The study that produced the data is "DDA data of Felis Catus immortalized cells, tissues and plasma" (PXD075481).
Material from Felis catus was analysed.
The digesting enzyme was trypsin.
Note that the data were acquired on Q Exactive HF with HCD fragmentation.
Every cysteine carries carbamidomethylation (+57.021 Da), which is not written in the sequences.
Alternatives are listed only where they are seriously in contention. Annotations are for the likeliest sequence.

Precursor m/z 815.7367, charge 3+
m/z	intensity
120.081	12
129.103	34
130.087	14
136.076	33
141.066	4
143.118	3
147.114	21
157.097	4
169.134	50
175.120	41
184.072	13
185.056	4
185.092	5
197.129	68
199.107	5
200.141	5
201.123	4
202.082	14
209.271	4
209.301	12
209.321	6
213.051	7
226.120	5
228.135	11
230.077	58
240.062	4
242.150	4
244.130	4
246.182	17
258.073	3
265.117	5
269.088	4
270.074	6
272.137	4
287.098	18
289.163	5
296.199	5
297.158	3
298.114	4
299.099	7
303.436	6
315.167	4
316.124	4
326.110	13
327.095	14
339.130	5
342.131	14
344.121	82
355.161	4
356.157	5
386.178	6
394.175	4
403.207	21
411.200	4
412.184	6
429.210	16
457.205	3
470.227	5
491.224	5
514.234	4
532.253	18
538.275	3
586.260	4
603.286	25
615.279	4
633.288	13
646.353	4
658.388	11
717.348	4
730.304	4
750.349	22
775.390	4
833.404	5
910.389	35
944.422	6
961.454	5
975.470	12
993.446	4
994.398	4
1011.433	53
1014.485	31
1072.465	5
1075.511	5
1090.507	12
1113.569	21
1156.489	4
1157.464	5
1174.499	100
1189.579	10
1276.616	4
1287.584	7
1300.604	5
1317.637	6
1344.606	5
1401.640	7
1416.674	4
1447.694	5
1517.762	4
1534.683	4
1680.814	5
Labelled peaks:
| m/z | ion |
|---|---|
| 129.103 | y1-H2O |
| 130.087 | y1-NH3 |
| 136.076 | immonium Y |
| 147.114 | y1 |
| 169.134 | a2 |
| 197.129 | b2 |
| 246.182 | y2 |
| 296.199 | b3 |
| 315.167 | y5-NH3 2+ |
| 342.131 | int PED |
| 470.227 | int PEDK |
| 633.288 | int PEDKY |
| 646.353 | y5 |
| 717.348 | y18 3+ |
| 775.390 | y6 |
| 975.470 | y8 |
| 1075.511 | y18 2+ |
| 1090.507 | y9 |
| 1189.579 | y10 |
| 1300.604 | y11-NH3 |
| 1317.637 | y11 |
| 1416.674 | y12 |
| 1517.762 | y13 |
| 1680.814 | y14 |
Candidate peptides:
* VPVPEDKYTVQVDAEEREDVK: near certain, 99%
Mods: none; Calculated monoisotopic mass: 2444.2071 Da; Precursor mass error: -7.7 ppm; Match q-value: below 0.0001; Precursor neutral mass: 2444.188 Da
Probably mixed in: NDGGIYTCFAENNR [z=2] - y1 175.120, b2 230.077, b3 287.098, y2 289.163, b4 344.121, y3 403.207, b5 457.205, y4 532.253, y5 603.286, y7 910.389, y8 1011.433, y9 1174.499, y10 1287.584, y11 1344.606